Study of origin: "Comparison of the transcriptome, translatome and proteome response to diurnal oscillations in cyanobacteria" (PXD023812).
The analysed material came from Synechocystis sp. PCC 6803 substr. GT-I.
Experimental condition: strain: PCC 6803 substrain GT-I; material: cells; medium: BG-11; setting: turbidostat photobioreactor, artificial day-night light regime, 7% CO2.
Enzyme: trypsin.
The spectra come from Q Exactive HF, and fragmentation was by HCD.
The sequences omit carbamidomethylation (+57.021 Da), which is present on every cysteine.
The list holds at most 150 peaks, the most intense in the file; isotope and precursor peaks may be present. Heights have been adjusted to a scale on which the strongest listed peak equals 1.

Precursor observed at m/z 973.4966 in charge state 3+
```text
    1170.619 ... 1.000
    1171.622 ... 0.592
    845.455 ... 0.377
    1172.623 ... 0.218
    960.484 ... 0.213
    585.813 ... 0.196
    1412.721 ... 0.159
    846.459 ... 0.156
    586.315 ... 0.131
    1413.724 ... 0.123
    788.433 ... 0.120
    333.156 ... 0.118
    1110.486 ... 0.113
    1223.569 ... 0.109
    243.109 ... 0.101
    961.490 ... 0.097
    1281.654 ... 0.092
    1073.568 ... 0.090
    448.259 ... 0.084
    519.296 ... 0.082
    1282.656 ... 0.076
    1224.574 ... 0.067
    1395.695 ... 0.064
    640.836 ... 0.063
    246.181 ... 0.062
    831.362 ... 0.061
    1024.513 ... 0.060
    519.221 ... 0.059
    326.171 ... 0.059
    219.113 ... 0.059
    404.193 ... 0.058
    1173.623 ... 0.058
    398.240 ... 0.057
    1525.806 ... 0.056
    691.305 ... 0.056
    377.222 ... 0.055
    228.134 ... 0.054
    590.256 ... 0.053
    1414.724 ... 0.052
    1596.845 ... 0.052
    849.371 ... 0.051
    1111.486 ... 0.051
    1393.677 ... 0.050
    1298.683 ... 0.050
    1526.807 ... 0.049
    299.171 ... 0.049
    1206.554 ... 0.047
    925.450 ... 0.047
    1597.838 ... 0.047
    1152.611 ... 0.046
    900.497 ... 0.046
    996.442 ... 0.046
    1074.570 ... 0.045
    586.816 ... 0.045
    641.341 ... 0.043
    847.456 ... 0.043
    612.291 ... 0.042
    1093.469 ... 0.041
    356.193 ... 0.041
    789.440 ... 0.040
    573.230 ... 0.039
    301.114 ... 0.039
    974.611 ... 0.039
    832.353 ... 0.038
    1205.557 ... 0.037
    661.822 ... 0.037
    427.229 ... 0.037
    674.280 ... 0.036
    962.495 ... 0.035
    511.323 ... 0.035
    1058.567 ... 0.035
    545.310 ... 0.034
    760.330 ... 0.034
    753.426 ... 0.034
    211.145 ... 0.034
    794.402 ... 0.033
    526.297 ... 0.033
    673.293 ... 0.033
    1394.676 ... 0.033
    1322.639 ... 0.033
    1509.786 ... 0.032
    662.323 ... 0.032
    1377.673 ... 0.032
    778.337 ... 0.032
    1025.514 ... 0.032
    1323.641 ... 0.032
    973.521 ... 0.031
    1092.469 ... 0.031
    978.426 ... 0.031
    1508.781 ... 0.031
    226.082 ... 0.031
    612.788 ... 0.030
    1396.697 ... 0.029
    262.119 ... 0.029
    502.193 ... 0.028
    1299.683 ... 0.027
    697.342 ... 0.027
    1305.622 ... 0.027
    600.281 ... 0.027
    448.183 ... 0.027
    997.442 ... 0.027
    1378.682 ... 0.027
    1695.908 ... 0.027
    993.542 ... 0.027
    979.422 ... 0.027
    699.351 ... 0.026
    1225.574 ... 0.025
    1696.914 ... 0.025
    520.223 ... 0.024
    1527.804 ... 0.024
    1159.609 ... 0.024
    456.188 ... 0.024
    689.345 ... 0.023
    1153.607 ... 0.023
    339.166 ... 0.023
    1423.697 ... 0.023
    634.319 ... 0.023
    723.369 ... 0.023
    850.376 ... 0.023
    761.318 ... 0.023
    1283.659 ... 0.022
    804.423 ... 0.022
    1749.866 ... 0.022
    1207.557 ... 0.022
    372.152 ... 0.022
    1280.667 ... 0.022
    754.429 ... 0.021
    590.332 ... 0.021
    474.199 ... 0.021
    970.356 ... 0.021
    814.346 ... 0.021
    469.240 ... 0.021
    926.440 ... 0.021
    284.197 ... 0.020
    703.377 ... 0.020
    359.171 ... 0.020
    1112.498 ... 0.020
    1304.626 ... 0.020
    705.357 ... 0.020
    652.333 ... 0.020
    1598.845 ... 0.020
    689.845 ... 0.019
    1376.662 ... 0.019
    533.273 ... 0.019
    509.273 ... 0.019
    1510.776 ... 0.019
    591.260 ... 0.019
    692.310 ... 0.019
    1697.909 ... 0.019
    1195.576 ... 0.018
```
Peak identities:
- 211.145: internal-PL
- 219.113: b_2
- 228.134: internal-LN
- 243.109: internal-NQ
- 246.181: y_2
- 262.119: internal-FN
- 284.197: internal-IVA
- 299.171: internal-ALN
- 301.114: internal-NAD
- 326.171: internal-PLD
- 333.156: b_3
- 356.193: internal-LNQ
- 372.152: internal-NADA
- 377.222: y_3
- 398.240: internal-VALN
- 404.193: b_4
- 427.229: internal-ALNQ
- 448.183: internal-FNAD
- 448.259: y_4
- 502.193: b_5-NH3
- 519.221: b_5
- 519.296: y_5
- 520.223: b_5 iso1
- 573.230: b_6-NH3
- 585.813: y_12^2+
- 586.315: y_12^2+ iso1
- 586.816: y_12^2+ iso2
- 590.256: b_6
- 590.332: y_6
- 591.260: b_6 iso1
- 640.836: y_13-H2O^2+
- 641.341: y_13-H2O^2+ iso1
- 673.293: b_7-H2O
- 674.280: b_7-NH3
- 691.305: b_7
- 692.310: b_7 iso1
- 760.330: b_8-H2O
- 778.337: b_8
- 788.433: y_8
- 789.440: y_8 iso1
- 831.362: b_9-H2O
- 832.353: b_9-NH3
- 845.455: y_9
- 846.459: y_9 iso1
- 847.456: y_9 iso2
- 849.371: b_9
- 850.376: b_9 iso1
- 960.484: y_10
- 961.490: y_10 iso1
- 962.495: y_10 iso2
- 978.426: b_10-H2O
- 979.422: b_10-H2O iso1
- 996.442: b_10
- 997.442: b_10 iso1
- 1073.568: y_11
- 1074.570: y_11 iso1
- 1092.469: b_12-H2O
- 1093.469: b_12-NH3
- 1110.486: b_12
- 1111.486: b_12 iso1
- 1112.498: b_12 iso2
- 1152.611: y_12-H2O
- 1153.607: y_12-H2O iso1
- 1170.619: y_12
- 1171.622: y_12 iso1
- 1172.623: y_12 iso2
- 1173.623: y_12 iso3
- 1195.576: a_13
- 1205.557: b_13-H2O
- 1206.554: b_13-NH3
- 1207.557: b_13-NH3 iso1
- 1223.569: b_13
- 1224.574: b_13 iso1
- 1225.574: b_13 iso2
- 1280.667: y_13-H2O
- 1281.654: y_13-NH3
- 1282.656: y_13-NH3 iso1
- 1283.659: y_13-NH3 iso2
- 1298.683: y_13
- 1299.683: y_13 iso1
- 1304.626: b_14-H2O
- 1305.622: b_14-NH3
- 1322.639: b_14
- 1323.641: b_14 iso1
- 1393.677: b_15
- 1394.676: b_15 iso1
- 1395.695: y_14-NH3
- 1396.697: y_14-NH3 iso1
- 1412.721: y_14
- 1413.724: y_14 iso1
- 1414.724: y_14 iso2
- 1508.781: y_15-NH3
- 1509.786: y_15-NH3 iso1
- 1525.806: y_15
- 1526.807: y_15 iso1
- 1527.804: y_15 iso2
- 1596.845: y_16
- 1597.838: y_16 iso1
- 1598.845: y_16 iso2
- 1695.908: y_17
- 1696.914: y_17 iso1
- 1697.909: y_17 iso2
Proposed peptide: AFNADATSAFGGIVALNQPLDGPTAAAMVK
Confidence: confident
Competing matches: none
PTMs: none; Monoisotopic mass: 2917.4644 Da; Error: +1.2 ppm; Share of listed intensity explained: 85%; Bond coverage: 25 of 29; Residues the ladder does not order: A1-F2, P23-T24, V29-K30